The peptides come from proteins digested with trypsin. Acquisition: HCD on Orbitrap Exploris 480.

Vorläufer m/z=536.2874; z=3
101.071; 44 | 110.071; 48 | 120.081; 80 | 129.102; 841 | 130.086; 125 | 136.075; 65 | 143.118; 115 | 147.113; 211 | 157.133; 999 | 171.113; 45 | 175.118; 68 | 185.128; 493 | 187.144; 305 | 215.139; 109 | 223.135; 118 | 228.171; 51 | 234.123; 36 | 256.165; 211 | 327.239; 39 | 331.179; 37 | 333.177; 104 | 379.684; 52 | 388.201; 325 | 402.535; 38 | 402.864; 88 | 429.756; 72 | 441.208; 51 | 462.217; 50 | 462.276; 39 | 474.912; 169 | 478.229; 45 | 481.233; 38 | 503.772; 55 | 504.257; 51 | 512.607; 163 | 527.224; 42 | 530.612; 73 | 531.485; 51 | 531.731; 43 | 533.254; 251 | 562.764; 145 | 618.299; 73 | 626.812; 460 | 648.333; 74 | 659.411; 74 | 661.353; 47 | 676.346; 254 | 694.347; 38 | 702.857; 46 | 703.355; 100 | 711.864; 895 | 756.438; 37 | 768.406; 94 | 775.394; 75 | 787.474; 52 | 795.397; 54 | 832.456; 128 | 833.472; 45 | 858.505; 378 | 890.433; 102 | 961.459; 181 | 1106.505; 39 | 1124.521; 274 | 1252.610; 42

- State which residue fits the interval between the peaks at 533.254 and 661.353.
  The spacing comes out at 128.099. That corresponds to lysine (K), residue mass 128.095.

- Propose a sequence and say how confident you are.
    ALAVKYADNKAEGEK 99%

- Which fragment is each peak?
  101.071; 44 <none> | 110.071; 48 <none> | 120.081; 80 <none> | 129.102; 841 <y1-H2O> | 130.086; 125 <y1-NH3> | 136.075; 65 <immonium Y> | 143.118; 115 <int AV-CO> | 147.113; 211 <y1> | 157.133; 999 <a2> | 171.113; 45 <int AV> | 175.118; 68 <none> | 185.128; 493 <b2> | 187.144; 305 <none> | 215.139; 109 <none> | 223.135; 118 <none> | 228.171; 51 <a3> | 234.123; 36 <none> | 256.165; 211 <b3> | 327.239; 39 <none> | 331.179; 37 <y6++> | 333.177; 104 <y3> | 379.684; 52 <y7-NH3++> | 388.201; 325 <y7++> | 402.535; 38 <none> | 402.864; 88 <none> | 429.756; 72 <none> | 441.208; 51 <none> | 462.217; 50 <y4> | 462.276; 39 <none> | 474.912; 169 <y13+++> | 478.229; 45 <int KYAD> | 481.233; 38 <y9++> | 503.772; 55 <none> | 504.257; 51 <none> | 512.607; 163 <y14+++> | 527.224; 42 <none> | 530.612; 73 <precursor-NH3+++> | 531.485; 51 <none> | 531.731; 43 <none> | 533.254; 251 <y5> | 562.764; 145 <y10++> | 618.299; 73 <y11-NH3++> | 626.812; 460 <y11++> | 648.333; 74 <none> | 659.411; 74 <none> | 661.353; 47 <y6> | 676.346; 254 <y12++> | 694.347; 38 <none> | 702.857; 46 <y13-H2O++> | 703.355; 100 <y13-NH3++> | 711.864; 895 <y13++> | 756.438; 37 <none> | 768.406; 94 <y14++> | 775.394; 75 <y7> | 787.474; 52 <none> | 795.397; 54 <none> | 832.456; 128 <b8> | 833.472; 45 <none> | 858.505; 378 <none> | 890.433; 102 <none> | 961.459; 181 <y9> | 1106.505; 39 <y10-H2O> | 1124.521; 274 <y10> | 1252.610; 42 <y11>